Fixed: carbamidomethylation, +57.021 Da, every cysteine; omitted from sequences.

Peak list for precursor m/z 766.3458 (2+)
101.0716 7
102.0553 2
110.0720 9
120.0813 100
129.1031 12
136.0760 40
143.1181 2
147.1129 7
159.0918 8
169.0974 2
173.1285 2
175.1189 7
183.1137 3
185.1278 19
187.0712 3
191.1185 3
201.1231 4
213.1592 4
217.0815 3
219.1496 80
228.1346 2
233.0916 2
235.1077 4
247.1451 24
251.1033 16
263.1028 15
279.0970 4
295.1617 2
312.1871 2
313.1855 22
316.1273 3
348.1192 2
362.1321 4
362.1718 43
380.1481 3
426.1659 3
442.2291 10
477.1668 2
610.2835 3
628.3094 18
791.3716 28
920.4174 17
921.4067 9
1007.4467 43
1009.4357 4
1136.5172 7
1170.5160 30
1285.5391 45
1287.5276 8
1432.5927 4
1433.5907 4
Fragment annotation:
185.1278 → y1 +R[Label:13C(6)15N(4)]
313.1855 → y3 +GA
442.2291 → y4 +E
628.3094 → y5 +W
791.3716 → y6 +Y
920.4174 → y7 +E
1007.4467 → y8 +S
1170.5160 → y9 +Y
1285.5391 → y10 +D
247.1451 → b2 +VF
362.1718 → b3 +D
219.1496 → a2
187.0712 → internal-EG
217.0815 → internal-SE
233.0916 → internal-YS-18
235.1077 → internal-FD-28
251.1033 → internal-YS
263.1028 → internal-FD
279.0970 → internal-DY
316.1273 → internal-WE
380.1481 → internal-YSE
426.1659 → internal-FDY
102.0553 → imm E
120.0813 → imm F
136.0760 → imm Y
159.0918 → imm W
Top candidate: VFDYSEYWEGAR[Label:13C(6)15N(4)]
Confidence: 99%
Calculated monoisotopic mass: 1530.6655 Da
Matched intensity: 84%
Bond coverage: 9 of 11
Protein: Pyruvate carboxylase, mitochondrial (PC, P11498)
Residues: 831-842
Order not shown by the fragments: V1-F2, G10-A11

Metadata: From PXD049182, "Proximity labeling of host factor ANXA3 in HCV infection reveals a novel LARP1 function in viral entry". Digestion of the proteins employed trypsin. Setup: Q Exactive, HCD.